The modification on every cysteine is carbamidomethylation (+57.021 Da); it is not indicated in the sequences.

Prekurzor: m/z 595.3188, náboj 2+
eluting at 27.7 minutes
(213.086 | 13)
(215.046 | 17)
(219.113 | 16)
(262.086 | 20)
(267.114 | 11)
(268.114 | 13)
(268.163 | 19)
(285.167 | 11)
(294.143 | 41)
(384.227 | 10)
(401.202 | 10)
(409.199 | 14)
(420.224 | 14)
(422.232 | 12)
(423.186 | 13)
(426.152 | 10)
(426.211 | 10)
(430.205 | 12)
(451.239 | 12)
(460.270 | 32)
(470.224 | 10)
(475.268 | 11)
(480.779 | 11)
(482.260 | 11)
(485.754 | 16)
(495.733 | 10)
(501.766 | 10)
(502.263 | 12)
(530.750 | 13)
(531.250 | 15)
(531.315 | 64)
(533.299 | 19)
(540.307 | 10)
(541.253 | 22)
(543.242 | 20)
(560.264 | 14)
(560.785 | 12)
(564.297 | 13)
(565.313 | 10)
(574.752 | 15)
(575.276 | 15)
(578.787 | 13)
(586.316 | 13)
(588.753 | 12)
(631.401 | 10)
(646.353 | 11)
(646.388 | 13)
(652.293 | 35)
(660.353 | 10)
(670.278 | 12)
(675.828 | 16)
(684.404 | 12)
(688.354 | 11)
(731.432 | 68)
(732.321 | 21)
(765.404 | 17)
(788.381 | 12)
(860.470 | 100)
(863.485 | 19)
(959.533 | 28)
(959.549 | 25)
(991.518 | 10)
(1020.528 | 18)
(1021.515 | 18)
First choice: ETVETVAALEK
How sure: secure, 99%
Alternatives: none in contention
Modifications: none
Elemental formula: C51H88N12O20
Calculated monoisotopic mass: 1188.6238 Da
Explained intensity: 31%
Bond coverage: 6 of 10
Protein's organism: Caulobacter vibrioides
Residues the ladder does not order: E1-T2, A8-K11
What each peak is: 460.270 = y4, 531.315 = y5, 731.432 = y7, 860.470 = y8, 959.533 = y9, 560.264 = b5, 422.232 = y8-NH3++, 213.086 = b2-H2O, 586.316 = precursor-H2O++, 401.202 = int. ETVA

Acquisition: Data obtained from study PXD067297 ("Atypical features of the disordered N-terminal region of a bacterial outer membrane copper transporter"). Sample origin: Caulobacter vibrioides NA1000. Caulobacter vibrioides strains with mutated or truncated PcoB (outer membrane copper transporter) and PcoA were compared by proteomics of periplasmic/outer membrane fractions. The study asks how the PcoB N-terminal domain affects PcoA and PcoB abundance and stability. Conditions of this sample: strain: NA1000; medium: PYE. Cleaved with trypsin. The data come from timsTOF Pro.